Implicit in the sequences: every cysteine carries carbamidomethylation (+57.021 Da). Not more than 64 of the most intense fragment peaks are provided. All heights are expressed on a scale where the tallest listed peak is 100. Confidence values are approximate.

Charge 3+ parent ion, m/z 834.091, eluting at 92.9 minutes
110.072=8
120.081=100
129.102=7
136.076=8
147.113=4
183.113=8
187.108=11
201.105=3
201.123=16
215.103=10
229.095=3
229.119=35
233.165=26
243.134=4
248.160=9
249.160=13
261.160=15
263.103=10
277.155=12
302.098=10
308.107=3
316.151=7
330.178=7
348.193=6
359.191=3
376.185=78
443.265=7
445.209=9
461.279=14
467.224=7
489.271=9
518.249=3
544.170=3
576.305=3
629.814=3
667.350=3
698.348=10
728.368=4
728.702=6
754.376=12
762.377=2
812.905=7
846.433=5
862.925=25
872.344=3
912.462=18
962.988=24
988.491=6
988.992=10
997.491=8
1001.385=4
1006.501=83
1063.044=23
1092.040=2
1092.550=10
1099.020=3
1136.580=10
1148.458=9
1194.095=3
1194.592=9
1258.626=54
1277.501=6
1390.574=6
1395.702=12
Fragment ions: 110.072 -> imm H; 120.081 -> imm F; 129.102 -> y1-H2O; 147.113 -> y1; 201.123 -> a2; 229.119 -> b2; 233.165 -> internal FL-CO; 248.160 -> y2; 261.160 -> internal FL; 263.103 -> internal DF; 316.151 -> internal SLD; 348.193 -> a3; 376.185 -> b3; 461.279 -> a4; 467.224 -> internal TEVH; 489.271 -> b4; 576.305 -> b5; 629.814 -> y12^2; 698.348 -> y13^2; 846.433 -> y8; 862.925 -> y16^2; 912.462 -> y17^2; 962.988 -> y18^2; 988.491 -> b9-H2O; 997.491 -> y19-H2O^2; 1006.501 -> b9; 1063.044 -> b20^2; 1136.580 -> y21^2; 1194.095 -> y22^2; 1258.626 -> y12; 1395.702 -> y13
Matches: {"LDFLSTVTEVHPSLDEANGVQTK": "99%"}
Calculated mass: 2499.2493 Da; Intensity explained: 75%; Order taken from the database: T8-E9, P12-D15, E16-V20

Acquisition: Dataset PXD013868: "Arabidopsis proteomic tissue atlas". Sample organism: Arabidopsis thaliana. Sample conditions: strain: Columbia-0; genotype: wild type. The protein sample was treated with trypsin for digestion. Setup: Q Exactive HF, HCD.